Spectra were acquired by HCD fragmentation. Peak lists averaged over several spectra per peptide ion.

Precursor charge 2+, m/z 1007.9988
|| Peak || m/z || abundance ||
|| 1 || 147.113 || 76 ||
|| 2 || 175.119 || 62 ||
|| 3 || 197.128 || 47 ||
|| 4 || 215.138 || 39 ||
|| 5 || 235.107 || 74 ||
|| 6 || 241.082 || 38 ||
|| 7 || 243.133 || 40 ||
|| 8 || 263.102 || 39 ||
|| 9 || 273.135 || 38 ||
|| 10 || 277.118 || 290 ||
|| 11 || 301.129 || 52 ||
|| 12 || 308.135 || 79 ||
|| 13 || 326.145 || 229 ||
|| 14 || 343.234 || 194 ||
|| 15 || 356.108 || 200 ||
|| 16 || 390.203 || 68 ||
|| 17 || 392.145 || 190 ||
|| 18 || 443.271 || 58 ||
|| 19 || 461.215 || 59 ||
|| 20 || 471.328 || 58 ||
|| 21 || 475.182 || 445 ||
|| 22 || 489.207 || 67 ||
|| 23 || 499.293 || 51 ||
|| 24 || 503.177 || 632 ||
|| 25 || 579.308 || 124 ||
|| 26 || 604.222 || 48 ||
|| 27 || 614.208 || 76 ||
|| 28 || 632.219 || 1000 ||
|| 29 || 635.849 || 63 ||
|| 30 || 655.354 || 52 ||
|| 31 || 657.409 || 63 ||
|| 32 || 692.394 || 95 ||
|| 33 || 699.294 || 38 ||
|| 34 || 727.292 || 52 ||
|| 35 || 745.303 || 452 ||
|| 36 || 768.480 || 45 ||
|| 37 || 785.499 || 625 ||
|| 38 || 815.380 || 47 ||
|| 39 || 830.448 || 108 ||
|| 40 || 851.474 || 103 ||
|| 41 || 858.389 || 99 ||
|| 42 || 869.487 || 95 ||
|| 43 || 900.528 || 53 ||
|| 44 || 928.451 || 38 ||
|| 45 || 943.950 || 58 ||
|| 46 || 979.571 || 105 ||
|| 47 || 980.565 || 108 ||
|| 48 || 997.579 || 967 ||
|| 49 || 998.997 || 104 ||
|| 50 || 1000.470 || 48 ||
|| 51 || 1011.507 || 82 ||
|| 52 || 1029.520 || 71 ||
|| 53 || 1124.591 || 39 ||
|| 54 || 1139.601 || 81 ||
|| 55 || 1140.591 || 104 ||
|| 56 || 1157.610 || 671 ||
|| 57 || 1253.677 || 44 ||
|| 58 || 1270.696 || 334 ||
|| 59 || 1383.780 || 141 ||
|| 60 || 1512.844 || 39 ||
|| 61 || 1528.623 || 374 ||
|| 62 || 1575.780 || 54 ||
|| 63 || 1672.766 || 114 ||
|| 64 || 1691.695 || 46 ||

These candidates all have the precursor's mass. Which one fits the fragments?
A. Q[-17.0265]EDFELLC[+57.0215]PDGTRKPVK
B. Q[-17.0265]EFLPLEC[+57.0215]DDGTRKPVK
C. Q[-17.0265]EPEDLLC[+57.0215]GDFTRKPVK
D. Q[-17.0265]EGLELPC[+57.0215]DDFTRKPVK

Choose A, Q[-17.0265]EDFELLC[+57.0215]PDGTRKPVK.

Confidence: high, 99%
Assignments:
y1: 147.11
internal PV: 197.13
internal EL-CO: 215.14
internal DF-CO: 235.11
b2: 241.08
internal EL: 243.13
internal DF: 263.10
internal FE: 277.12
y3: 343.23
b3: 356.11
internal FEL: 390.20
internal EDF: 392.15
internal GTRK: 443.27
y4: 471.33
a4: 475.18
y9++: 499.29
b4: 503.18
y10++: 579.31
a5: 604.22
b5-H2O: 614.21
b5: 632.22
y11++: 635.85
internal PDGTRK: 655.35
y12++: 692.39
b6-H2O: 727.29
b6: 745.30
y7-NH3: 768.48
y7: 785.50
y14++: 830.45
b7: 858.39
y8: 900.53
y9-H2O: 979.57
y9-H2O iso1: 980.57
y9: 997.58
parent-H2O++: 999.00
y10-H2O: 1139.60
y10-NH3: 1140.59
y10: 1157.61
y11-NH3: 1253.68
y11: 1270.70
y12: 1383.78
b14: 1672.77